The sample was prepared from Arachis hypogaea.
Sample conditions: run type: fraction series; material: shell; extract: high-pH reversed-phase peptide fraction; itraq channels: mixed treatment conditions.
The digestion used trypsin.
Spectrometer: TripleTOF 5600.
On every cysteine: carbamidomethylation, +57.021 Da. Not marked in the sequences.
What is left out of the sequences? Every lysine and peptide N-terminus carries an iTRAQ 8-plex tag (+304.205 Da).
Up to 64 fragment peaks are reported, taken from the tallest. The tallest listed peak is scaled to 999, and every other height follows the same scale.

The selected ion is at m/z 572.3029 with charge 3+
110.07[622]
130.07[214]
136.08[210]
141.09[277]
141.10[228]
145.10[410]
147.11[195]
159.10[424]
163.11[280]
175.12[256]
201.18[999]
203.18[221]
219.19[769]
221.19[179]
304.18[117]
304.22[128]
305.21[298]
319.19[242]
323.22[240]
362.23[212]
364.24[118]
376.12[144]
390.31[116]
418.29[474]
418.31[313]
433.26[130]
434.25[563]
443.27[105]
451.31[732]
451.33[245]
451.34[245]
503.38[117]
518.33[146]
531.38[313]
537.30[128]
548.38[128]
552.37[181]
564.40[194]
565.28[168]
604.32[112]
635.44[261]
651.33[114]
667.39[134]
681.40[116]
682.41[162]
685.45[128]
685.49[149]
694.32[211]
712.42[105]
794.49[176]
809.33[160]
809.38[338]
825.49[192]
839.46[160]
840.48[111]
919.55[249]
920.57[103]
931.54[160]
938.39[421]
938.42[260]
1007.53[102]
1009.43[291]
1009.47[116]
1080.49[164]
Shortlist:
- EMEDEAAALK (confidence 99%)
Mods: only the fixed ones
Monoisotopic mass: 1713.9069 Da
Bond coverage: 8 of 9
Neutral mass: 1713.887 Da
Order taken from the database: M2-E3
Labelled peaks: 434.25: b1, 809.38: b4, 1009.43: b6, 635.44: y3, 938.42: b5, 451.33: y1, 694.32: b3, 564.40: y2, 1080.49: b7, 537.30: a2